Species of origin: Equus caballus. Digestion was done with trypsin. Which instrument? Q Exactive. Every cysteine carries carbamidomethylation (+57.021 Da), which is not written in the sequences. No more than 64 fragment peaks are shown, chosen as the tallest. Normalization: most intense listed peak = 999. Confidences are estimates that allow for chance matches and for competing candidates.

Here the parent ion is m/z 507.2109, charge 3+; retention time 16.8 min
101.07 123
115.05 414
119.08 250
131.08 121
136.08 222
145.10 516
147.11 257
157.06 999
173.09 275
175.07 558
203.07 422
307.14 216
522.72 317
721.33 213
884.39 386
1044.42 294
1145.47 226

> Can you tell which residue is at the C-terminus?
Lysine [K].

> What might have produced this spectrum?
1. SDTATCYERECK [99%]

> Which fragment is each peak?
imm Y at 136.08, int TA-CO at 145.10, y1 at 147.11, int TA at 173.09, a2 at 175.07, b2 at 203.07, y2 at 307.14, y7²⁺ at 522.72, y5 at 721.33, y6 at 884.39, y7 at 1044.42, y8 at 1145.47

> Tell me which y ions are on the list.
y1, y2, y5, y6, y7 and y8.

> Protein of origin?
Complement factor H (CFH, F7E3H8), residues 567 to 578.

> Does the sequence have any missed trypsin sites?
The sequence shows 1: after R9.